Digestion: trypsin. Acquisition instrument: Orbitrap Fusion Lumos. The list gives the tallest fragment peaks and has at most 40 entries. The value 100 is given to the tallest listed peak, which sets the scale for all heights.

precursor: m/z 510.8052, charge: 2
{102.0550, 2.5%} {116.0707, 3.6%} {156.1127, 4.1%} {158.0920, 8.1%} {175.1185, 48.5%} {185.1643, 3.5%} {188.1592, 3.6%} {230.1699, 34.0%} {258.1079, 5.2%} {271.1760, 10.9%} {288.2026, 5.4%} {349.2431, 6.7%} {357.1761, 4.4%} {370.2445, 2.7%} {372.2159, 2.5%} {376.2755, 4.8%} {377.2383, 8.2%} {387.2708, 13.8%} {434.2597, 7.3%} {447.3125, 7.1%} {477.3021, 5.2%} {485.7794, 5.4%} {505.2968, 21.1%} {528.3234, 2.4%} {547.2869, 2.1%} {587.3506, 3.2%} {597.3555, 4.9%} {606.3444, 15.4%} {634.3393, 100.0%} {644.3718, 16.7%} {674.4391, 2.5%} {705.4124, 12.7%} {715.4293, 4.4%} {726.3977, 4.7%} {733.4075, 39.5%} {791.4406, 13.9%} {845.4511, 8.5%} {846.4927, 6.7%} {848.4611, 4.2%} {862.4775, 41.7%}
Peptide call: [TMT6plex]-FGAEVLR
Probability correct: 99%
Chemical formula: C44[13C]4H78N11[15N]O12 | Calculated mass: 1019.5967 Da | Matched intensity: 75% | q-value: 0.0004 | Measured neutral mass: 1019.596 Da | Order not shown by the fragments: none
Interpreted peaks:
immonium E: 102.06
y1-NH3: 158.09
y1: 175.12
intact tag: 230.17
GAE internal: 258.11
y2-NH3: 271.18
y2: 288.20
a1: 349.24
GAEV internal: 357.18
y3-NH3: 370.24
b1: 377.24
y3: 387.27
b2: 434.26
a3: 477.30
b3: 505.30
y5: 587.35
a4: 606.34
b4: 634.34
y6: 644.37
a5: 705.41
b5: 733.41
b6: 846.49